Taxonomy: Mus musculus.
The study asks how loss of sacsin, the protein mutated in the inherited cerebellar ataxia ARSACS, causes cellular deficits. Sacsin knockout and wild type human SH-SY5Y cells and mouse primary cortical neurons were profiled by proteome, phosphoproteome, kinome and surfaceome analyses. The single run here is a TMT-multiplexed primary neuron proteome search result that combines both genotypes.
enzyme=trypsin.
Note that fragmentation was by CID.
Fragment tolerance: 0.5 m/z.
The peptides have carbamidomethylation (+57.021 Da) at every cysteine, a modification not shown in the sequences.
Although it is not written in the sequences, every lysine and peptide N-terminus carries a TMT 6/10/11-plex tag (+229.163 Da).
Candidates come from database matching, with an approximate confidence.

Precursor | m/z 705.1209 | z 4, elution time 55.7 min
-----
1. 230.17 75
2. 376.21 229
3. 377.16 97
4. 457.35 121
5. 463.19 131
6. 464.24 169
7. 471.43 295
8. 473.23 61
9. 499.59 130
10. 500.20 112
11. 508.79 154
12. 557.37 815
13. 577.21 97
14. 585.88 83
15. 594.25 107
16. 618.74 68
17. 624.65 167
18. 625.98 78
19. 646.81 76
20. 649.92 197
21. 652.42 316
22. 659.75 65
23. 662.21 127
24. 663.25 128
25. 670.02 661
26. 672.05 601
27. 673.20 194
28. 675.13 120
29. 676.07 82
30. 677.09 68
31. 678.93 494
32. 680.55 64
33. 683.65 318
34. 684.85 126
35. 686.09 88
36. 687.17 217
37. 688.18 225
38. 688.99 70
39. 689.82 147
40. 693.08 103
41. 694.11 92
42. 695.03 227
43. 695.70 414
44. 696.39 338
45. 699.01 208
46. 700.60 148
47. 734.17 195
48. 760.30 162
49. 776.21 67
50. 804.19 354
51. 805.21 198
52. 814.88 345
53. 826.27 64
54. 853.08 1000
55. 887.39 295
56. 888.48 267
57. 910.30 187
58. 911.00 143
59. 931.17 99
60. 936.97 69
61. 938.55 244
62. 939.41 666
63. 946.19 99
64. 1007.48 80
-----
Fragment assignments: y11^2 (853.08) | b8^2 (557.37) | y13^2 (939.41) | y14^3 (672.05) | b5 (804.19) | b18^3 (814.88) | y7^2 (652.42) | b6^2 (471.43) | y1 (376.21) | b4-NH3 (688.18) | b4-H2O (687.17) | b5 iso1 (805.21) | b10^2 (649.92) | y4 (734.17) | y12^2 (910.30) | y9^2 (760.30) | precursor-H2O^4 (700.60) | b7^2 (499.59) | b11^2 (693.08) | y6 (946.19) | b3 (577.21) | b9^2 (585.88) | y14^2 (1007.48) | b4-NH3 iso1 (688.99) | b13^2 (936.97) | y2-H2O (473.23)
Rank 1: LYAQVHGN[Deamidated]GQSEKPDENDK
Confidence in the match: fairly high, 95%
Not ruled out: -
Modifications: deamidation on N8
Formula: C113[13C]12H196N29[15N]3O41
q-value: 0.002
Organism: Mus musculus
Stretches of unproven order: L1-A3, Q4-V5, P14-D15, E16-D18